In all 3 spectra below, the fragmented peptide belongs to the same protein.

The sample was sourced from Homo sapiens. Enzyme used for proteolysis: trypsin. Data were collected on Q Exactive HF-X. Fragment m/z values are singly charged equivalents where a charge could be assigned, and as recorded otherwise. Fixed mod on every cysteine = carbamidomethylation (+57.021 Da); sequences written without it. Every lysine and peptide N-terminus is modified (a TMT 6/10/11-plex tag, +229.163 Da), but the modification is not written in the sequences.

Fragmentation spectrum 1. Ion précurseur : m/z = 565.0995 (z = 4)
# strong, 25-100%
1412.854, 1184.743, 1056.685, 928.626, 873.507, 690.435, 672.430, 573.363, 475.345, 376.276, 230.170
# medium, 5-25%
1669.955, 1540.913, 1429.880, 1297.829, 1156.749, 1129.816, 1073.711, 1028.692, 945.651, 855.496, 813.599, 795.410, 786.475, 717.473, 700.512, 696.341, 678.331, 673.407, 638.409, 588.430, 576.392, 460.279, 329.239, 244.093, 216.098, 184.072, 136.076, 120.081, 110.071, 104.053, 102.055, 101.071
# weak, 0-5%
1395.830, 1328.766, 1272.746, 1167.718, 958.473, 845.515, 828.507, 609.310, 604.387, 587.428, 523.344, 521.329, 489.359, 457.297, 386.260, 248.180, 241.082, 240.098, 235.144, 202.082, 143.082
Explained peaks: Q immonium 101.07; E immonium 102.06; internal-DQ-CO 216.10; cleaved tag 230.17; internal-DQ 244.09; y1 376.28; y2 475.35; b1 587.43; y3 588.43; b2 700.51; y4 717.47; b3 813.60; y5-NH3 828.51; b4 928.63; a5 1028.69; b5 1056.69; a6 1156.75; b6-NH3 1167.72; b6 1184.74; b7 1297.83; b8-NH3 1395.83; b8 1412.85; b9 1540.91; b10 1669.96
First choice: KLLDQQLDQELVK [99%]

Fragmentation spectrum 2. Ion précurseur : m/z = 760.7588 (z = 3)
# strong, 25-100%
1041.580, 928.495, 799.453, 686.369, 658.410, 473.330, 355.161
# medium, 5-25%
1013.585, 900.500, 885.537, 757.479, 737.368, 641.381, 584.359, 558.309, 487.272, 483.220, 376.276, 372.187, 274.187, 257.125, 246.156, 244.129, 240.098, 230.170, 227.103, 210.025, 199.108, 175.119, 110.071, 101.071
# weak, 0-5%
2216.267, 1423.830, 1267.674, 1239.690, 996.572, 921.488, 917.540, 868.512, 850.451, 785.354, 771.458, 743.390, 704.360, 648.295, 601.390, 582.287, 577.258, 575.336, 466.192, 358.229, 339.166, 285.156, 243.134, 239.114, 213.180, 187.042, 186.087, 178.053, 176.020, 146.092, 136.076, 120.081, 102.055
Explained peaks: Q immonium 101.07; E immonium 102.06; internal-GQ 186.09; internal-PE-CO 199.11; internal-PE 227.10; cleaved tag 230.17; internal-LE 243.13; internal-QQ 257.13; internal-QVG 285.16; internal-PEQ 355.16; b1 358.23; y1 376.28; y2 473.33; internal-PEQQ 483.22; b2 487.27; b3 558.31; internal-PEQQV 582.29; y3-NH3 584.36; y3 601.39; y4-NH3 641.38; y4 658.41; b4 686.37; y5 757.48; a5 771.46; b5 799.45; y6-NH3 868.51; y6 885.54; a6 900.50; b6 928.50; y7-NH3 996.57; a7 1013.59; b7 1041.58; y9 1239.69; b9 1267.67
First choice: QEAQLELPEQQVGQPK [99%]

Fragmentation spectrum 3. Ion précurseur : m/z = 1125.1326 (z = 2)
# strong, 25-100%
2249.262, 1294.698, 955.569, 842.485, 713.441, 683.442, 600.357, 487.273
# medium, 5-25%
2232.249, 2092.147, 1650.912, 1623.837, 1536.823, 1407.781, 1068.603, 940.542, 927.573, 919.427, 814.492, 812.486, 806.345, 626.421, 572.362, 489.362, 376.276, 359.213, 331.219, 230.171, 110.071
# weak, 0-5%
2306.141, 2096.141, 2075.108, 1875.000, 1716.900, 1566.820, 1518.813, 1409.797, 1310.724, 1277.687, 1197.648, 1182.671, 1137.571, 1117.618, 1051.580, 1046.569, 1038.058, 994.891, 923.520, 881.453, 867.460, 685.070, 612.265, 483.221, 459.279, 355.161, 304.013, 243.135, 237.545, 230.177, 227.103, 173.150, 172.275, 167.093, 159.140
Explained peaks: H immonium 110.07; internal-PE 227.10; cleaved tag 230.17; internal-LE 243.14; a1 331.22; internal-PEQ 355.16; b1 359.21; y1 376.28; a2 459.28; internal-PEQQ 483.22; b2 487.27; y2 489.36; a3 572.36; b3 600.36; internal-PEQQE 612.27; y3 626.42; y4 683.44; b4 713.44; y5 812.49; a5 814.49; b5 842.49; y6-NH3 923.52; a6 927.57; y6 940.54; b6 955.57; y7-NH3 1051.58; y7 1068.60; y8 1197.65; y9 1294.70; y10 1407.78; y11-H2O 1518.81; y11 1536.82; b11 1566.82; b12 1623.84; parent 2249.26
First choice: EQLLELPEQQEGHLK [99%]

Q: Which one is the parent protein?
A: Involucrin (IVL, P07476).

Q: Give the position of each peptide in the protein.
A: KLLDQQLDQELVK (128-140), EQLLELPEQQEGHLK (150-164), QEAQLELPEQQVGQPK (486-501).

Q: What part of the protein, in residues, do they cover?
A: Covered residues: 44/585 (8%).